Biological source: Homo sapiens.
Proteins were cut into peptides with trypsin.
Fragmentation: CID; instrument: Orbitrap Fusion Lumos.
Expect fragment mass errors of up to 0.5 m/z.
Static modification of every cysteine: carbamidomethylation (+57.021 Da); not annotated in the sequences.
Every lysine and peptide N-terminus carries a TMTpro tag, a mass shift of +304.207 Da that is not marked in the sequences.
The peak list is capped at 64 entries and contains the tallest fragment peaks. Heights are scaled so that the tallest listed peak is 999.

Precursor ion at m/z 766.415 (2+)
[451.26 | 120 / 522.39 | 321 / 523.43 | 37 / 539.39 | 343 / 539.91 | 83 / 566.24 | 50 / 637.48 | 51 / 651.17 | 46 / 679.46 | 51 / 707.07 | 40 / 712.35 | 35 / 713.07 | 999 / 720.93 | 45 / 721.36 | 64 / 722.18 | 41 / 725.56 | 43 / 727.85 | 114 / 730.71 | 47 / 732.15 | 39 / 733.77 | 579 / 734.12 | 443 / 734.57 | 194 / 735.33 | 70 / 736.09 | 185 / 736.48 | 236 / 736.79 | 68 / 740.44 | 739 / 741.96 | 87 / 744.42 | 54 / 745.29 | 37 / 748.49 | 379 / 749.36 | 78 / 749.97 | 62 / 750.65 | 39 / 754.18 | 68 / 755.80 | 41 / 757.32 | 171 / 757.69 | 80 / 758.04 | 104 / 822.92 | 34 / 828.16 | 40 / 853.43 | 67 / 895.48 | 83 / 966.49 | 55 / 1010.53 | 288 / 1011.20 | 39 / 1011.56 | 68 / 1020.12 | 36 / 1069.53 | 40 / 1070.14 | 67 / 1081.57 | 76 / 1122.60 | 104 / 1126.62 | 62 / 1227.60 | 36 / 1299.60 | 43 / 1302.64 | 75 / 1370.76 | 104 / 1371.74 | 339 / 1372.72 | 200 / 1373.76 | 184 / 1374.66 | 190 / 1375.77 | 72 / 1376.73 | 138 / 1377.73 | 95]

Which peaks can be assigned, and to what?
{"451.26": "y1 +K", "522.39": "y2 +A", "637.48": "y3 +D", "853.43": "y5 +SE", "966.49": "y6 +L", "1126.62": "y7 +C", "566.24": "b2 +TC", "679.46": "b3 +L", "895.48": "b5 +SE", "1010.53": "b6 +D", "1081.57": "b7 +A", "748.49": "b4-18", "757.32": "p-18^2", "523.43": "y2 isotope"}

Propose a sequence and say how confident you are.
TCLSEDAK
Conf.: almost certain

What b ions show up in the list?
b2, b3, b5, b6 and b7.

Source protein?
Eukaryotic translation initiation factor 4 gamma 3 (EIF4G3, O43432), residues 460 to 467.

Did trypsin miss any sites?
Zero.